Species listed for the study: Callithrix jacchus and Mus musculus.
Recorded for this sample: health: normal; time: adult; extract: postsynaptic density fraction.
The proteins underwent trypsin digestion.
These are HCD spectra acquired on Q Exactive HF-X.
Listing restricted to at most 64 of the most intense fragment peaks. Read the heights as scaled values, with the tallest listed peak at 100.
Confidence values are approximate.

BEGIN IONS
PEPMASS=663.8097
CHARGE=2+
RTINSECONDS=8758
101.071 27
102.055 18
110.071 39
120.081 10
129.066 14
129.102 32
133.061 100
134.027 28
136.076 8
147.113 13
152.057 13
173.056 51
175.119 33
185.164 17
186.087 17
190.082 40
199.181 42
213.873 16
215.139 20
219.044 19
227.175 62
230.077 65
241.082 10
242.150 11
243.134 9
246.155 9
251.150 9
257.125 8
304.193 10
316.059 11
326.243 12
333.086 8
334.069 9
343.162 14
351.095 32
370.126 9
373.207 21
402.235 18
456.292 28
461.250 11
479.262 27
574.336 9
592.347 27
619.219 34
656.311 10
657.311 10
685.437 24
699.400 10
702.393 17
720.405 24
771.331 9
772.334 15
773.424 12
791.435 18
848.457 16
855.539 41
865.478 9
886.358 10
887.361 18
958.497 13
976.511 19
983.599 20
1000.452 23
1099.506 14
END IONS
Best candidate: EIVHIQAGQC[+58.0055]GN
Confidence: low
Not ruled out: EIVHLQAGQC[+58.0055]GN - low
Mass alone cannot separate the I and L versions.
Neutral mass: 1325.605 Da
Peaks accounted for for the leading candidate:
- 101.071: imm(Q)
- 102.055: a1
- 110.071: imm(H)
- 133.061: y1
- 173.056: y2-NH3
- 190.082: y2
- 215.139: a2
- 243.134: b2
- 257.125: QAG internal
- 333.086: y3-H2O
- 334.069: y3-NH3
- 351.095: y3
- 461.250: b4-H2O
- 479.262: b4
- 574.336: b5-H2O
- 592.347: b5
- 702.393: b6-H2O
- 720.405: b6
- 773.424: b7-H2O
- 791.435: b7
- 848.457: b8
- 958.497: b9-H2O
- 976.511: b9